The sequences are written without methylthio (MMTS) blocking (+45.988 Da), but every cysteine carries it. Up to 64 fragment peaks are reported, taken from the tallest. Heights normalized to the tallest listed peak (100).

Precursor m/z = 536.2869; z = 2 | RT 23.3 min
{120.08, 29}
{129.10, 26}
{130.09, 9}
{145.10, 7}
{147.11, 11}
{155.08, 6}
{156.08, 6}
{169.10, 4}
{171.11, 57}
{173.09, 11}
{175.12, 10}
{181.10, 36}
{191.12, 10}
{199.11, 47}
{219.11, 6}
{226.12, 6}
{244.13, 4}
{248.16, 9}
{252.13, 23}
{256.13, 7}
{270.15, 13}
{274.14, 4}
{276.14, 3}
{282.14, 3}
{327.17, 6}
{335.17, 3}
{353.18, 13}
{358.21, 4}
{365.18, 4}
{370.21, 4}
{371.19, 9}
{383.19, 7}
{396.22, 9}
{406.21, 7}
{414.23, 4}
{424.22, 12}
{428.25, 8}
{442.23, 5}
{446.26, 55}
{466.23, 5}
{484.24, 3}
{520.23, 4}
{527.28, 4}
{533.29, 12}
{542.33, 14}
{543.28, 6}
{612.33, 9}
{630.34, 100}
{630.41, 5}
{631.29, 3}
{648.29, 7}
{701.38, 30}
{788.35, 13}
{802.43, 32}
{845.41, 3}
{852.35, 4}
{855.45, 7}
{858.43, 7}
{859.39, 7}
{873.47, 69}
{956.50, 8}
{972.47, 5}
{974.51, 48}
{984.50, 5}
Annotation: 129.10: y1-H2O, 130.09: y1-NH3, 145.10: int(TA-CO), 147.11: y1, 155.08: int(TA-H2O), 169.10: int(AP), 171.11: a2, 173.09: int(TA), 181.10: b2-H2O, 199.11: b2, 226.12: int(ATA-H2O), 244.13: int(ATA), 248.16: y2, 252.13: b3-H2O, 256.13: int(APS), 270.15: b3, 274.14: int(TAT), 282.14: int(PSP), 353.18: b4-H2O, 371.19: b4, 383.19: int(PSPT), 414.23: a5, 424.22: b5-H2O, 428.25: y4-H2O, 442.23: b5, 446.26: y4, 484.24: int(PSPTT), 527.28: parent-H2O++, 533.29: y5, 612.33: y6-H2O, 630.34: y6, 701.38: y7, 802.43: y8, 855.45: y9-H2O, 873.47: y9, 956.50: y10-H2O, 974.51: y10
Match: PTATAPSPTTK, 99%
Mods: none
Mass error: -1.4 ppm
Explained intensity: 79%
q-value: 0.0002
Residues the ladder does not order: P8-T9

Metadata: Species sampled: Marchantia polymorpha. The sample was digested using trypsin. The spectra come from Orbitrap Exploris 480, and fragmentation was by HCD.